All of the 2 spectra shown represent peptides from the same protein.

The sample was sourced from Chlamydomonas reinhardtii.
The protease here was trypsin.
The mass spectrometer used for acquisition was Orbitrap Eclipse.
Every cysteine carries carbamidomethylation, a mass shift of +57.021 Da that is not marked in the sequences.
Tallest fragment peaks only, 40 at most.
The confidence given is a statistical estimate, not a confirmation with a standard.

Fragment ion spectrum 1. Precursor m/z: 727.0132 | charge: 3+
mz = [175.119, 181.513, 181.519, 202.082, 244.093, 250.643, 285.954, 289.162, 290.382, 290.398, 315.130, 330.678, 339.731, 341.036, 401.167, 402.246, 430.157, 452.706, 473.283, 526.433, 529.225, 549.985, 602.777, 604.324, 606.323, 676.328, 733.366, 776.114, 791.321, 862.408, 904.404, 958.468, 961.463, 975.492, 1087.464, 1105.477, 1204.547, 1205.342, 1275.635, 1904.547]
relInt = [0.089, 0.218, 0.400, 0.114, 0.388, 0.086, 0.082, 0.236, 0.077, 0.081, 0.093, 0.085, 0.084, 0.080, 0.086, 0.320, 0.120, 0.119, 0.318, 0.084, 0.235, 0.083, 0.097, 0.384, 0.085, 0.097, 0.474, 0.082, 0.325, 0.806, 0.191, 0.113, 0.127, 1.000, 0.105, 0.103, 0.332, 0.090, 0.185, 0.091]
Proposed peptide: DQADVDFISNVLEEMALNR (very strong, 99%)
Peak annotations:
- 975.492: y_8
- 862.408: y_7
- 733.366: y_6
- 244.093: b_2
- 604.324: y_5
- 1204.547: b_11
- 791.321: b_7
- 402.246: y_3
- 473.283: y_4
- 289.162: y_2
- 529.225: b_5
- 904.404: b_8
- 1275.635: y_11
- 430.157: b_4
- 202.082: internal SN
- 958.468: y_8-17
- 1087.464: b_10-18
- 1105.477: b_10
- 315.130: b_3
- 175.119: y_1
- 401.167: internal ADVD

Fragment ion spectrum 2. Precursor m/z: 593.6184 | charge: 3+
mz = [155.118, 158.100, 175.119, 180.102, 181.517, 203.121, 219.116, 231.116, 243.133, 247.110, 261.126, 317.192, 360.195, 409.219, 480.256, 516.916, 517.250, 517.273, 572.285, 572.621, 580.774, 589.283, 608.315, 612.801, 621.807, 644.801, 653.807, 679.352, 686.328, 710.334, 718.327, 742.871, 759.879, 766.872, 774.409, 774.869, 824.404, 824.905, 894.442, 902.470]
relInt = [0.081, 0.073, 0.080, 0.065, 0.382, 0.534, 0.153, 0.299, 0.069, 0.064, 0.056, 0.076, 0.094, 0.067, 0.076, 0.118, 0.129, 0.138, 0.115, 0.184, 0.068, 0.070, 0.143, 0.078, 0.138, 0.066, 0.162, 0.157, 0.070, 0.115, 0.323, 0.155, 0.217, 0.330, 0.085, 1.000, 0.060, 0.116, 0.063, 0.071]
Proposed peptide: MVLEEQM(ox)QEKAEAAR (very strong, 99%)
Peak annotations:
- 774.869: y_13^2+
- 203.121: a_2
- 718.327: y_12^2+
- 231.116: b_2
- 572.621: parent-64^3+ M+1
- 653.807: y_11^2+
- 742.871: y_13-64^2+
- 517.273: y_5
- 621.807: y_11-64^2+
- 517.250: y_13^3+ M+1
- 516.916: y_13^3+
- 824.905: y_14^2+ M+1
- 572.285: parent-64^3+
- 774.409: y_7
- 175.119: y_1
- 317.192: y_3
- 902.470: y_8
- 686.328: y_12-64^2+
- 589.283: y_10^2+
- 243.133: internal LE
- 580.774: y_10-17^2+
- 644.801: y_11-18^2+
- 824.404: y_14^2+
Probably co-isolated: ALGKIESSVSQAQAAYR/3 at m/z 593.65, with y_3 409.219, y_4 480.256, y_5 608.315, y_6 679.352, y_8 894.442

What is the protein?
Meiosis-specific nuclear structural protein 1 (CHLRE_17g737100v5, A0A2K3CRG7).

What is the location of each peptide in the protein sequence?
MVLEEQMQEKAEAAR (200-214), DQADVDFISNVLEEMALNR (480-498).

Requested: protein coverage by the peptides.
34 out of 505 residues (7%).